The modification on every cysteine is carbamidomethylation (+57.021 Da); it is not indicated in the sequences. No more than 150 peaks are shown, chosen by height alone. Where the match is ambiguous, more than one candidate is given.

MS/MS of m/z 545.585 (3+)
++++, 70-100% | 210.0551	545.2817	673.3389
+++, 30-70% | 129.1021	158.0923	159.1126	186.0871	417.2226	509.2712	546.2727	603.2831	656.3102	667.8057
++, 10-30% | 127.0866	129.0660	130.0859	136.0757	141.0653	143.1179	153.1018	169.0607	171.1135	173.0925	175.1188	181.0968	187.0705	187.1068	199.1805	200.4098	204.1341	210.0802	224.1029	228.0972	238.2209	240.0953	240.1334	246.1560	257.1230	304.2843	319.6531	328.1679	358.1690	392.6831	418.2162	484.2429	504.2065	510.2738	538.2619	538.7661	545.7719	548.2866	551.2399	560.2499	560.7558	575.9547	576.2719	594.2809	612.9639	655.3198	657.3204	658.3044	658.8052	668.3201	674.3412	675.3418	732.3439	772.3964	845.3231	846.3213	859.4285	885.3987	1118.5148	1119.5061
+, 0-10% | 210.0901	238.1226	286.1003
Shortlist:
1) NAATSDTDSVQQGNAR (0.99)
Formula: C62H103N23O29
Monoisotopic mass: 1633.7292 Da
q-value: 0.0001
From protein: Homocysteine s-methyltransferase domain-containing protein (TGGT1_257750, S7UZC0)
Residues: 127-142
Protein's organism: Toxoplasma gondii
Order not shown by the fragments: N1-A2, S5-D6, T7-D8, G13-N14
Peak identities:
| m/z | ion |
|---|---|
| 158.0923 | a2 |
| 169.0607 | b2-NH3 |
| 175.1188 | y1 |
| 186.0871 | b2 |
| 240.0953 | b3-NH3 |
| 246.1560 | y2 |
| 257.1230 | b3 |
| 358.1690 | b4 |
| 417.2226 | y4 |
| 538.2619 | y10(2+) |
| 656.3102 | y6-NH3 |
| 673.3389 | y6 |
| 674.3412 | y6 M+1 |
| 675.3418 | y6 M+2 |
| 772.3964 | y7 |
| 845.3231 | b9-H2O |
| 846.3213 | b9-NH3 |
| 859.4285 | y8 |

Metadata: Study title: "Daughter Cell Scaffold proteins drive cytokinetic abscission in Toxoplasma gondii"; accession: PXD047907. Biological source: Toxoplasma gondii GT1. The study characterises Daughter Cell Scaffold proteins (DCS1, DCS2, PP2A-B2/DCS3) needed for cytokinetic abscission in Toxoplasma gondii tachyzoites. HA-tagged auxin-degradable strains and the parental Tir1 strain were used in anti-HA co-immunoprecipitations, with input and bound fractions analysed by mass spectrometry to find interacting partners. Tachyzoite lysates immunoprecipitated with anti-HA (Protein A beads); inputs urea/trypsin digested, IPs digested with iST kit (Trypsin/LysC); nanoLC C18 90 min gradient on Q Exactive HF, DDA top20 HCD. Experimental condition: material: tachyzoites. The proteins had been digested by trypsin.